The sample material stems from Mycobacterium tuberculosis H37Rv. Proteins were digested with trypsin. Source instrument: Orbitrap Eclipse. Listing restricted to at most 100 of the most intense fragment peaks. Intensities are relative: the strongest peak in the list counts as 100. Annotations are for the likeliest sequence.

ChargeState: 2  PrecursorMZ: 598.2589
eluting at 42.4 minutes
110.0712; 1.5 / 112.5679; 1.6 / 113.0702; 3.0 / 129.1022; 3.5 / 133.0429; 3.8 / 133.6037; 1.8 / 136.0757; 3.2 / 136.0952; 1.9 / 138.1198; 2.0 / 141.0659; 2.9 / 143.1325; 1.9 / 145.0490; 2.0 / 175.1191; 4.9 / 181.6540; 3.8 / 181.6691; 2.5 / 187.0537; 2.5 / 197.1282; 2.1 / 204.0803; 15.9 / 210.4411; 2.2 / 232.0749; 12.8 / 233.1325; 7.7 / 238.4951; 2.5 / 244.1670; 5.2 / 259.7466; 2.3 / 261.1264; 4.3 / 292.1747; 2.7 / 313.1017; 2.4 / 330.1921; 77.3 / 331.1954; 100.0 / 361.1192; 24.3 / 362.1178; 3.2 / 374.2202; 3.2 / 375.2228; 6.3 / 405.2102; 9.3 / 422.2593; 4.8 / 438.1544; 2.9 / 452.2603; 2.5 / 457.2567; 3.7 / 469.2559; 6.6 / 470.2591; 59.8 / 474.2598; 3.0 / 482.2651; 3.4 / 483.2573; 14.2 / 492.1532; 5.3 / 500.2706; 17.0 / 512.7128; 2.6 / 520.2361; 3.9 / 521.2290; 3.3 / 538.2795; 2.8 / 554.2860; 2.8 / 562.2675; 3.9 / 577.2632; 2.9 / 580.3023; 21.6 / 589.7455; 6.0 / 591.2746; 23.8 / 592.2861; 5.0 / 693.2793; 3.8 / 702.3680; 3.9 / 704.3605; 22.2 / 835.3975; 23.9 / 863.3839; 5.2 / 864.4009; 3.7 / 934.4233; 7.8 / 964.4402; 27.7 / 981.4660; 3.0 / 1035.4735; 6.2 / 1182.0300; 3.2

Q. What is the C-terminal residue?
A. R, arginine.

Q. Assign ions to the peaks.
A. 133.0429 a(1), 175.1191 y(1), 204.0803 a(2), 232.0749 b(2), 361.1192 b(3), 405.2102 y(3), 492.1532 b(4), 520.2361 y(4), 589.7455 precursor-NH3^2+, 591.2746 y(5), 704.3605 y(6), 835.3975 y(7), 964.4402 y(8), 1035.4735 y(9)

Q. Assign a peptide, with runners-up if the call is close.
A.
* C[Carbamidomethyl]AEMIADTER, secure

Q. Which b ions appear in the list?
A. b2, b3 and b4.

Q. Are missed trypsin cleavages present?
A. There are none.

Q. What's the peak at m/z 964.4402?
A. The annotation at m/z 964.4402 is y(8), which stands for the last 8 residues (EMIADTER), charge 1+.

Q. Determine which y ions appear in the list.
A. y1, y3, y4, y5, y6, y7, y8 and y9.